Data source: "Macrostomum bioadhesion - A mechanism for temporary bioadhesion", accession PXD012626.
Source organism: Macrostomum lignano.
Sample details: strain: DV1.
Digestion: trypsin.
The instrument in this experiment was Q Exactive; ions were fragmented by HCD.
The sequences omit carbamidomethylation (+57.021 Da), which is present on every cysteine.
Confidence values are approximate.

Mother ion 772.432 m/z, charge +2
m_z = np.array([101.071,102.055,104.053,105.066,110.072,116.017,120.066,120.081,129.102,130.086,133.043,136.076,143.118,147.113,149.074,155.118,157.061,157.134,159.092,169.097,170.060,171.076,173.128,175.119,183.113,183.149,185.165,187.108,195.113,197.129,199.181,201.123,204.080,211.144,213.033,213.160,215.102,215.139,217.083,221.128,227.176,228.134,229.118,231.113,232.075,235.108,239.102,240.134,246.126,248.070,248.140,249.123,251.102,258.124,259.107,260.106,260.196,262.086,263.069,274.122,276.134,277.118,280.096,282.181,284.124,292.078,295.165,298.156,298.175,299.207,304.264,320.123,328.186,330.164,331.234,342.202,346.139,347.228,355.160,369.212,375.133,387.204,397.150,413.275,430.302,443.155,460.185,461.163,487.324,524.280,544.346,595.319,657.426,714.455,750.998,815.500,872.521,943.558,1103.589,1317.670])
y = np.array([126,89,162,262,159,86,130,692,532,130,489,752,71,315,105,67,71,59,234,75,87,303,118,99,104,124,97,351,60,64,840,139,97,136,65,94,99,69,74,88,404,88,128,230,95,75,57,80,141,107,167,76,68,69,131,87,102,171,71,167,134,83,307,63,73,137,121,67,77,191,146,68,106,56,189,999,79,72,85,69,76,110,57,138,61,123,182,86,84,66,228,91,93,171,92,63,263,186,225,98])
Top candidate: ILDVCAGTGLGGVALK
Estimated confidence: confident
Formula: C67H118N18O21S | Intensity explained: 36% | Backbone bonds with an ion: 14 of 15 | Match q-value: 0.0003
Marked peaks: y1-18 129.10, y1-17 130.09, imm C(cam) 133.04, y1 147.11, a2 199.18, b2 227.18, int GLG 228.13, y2 260.20, int LDV 328.19, y3 331.23, b3 342.20, int DVC 375.13, y4-17 413.28, y4 430.30, y5 487.32, y6 544.35, y7 657.43, y8 714.46, y9 815.50, y10 872.52, y11 943.56, y12 1103.59